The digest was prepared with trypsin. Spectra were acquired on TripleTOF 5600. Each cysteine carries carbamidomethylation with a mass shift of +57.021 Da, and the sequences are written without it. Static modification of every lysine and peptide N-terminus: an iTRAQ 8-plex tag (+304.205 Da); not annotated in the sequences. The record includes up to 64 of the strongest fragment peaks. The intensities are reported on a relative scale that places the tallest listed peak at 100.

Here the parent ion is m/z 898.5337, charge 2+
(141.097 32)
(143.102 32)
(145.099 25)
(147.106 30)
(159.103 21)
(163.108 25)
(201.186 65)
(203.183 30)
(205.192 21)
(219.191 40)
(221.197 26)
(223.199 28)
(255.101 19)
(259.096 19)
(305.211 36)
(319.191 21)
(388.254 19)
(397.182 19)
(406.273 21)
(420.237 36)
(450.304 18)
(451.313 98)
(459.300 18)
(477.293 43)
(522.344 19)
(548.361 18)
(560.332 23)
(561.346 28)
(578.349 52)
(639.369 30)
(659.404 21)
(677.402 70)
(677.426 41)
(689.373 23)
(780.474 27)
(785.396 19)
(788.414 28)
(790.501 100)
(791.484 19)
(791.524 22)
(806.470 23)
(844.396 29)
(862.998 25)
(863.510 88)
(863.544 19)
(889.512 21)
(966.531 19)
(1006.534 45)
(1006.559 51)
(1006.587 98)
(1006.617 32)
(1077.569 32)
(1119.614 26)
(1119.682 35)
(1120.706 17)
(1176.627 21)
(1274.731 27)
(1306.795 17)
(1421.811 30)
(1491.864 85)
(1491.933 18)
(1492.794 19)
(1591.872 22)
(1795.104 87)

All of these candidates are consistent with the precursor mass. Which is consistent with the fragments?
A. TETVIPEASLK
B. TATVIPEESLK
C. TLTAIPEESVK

The answer is B, TATVIPEESLK.

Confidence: confident
Peaks accounted for: {"790.50": "b5", "451.31": "y1", "677.40": "b4", "578.35": "b3", "1006.56": "y6", "477.29": "b2", "305.21": "whole tag", "780.47": "y4", "560.33": "y7++", "659.40": "b4-H2O", "889.51": "p-H2O++"}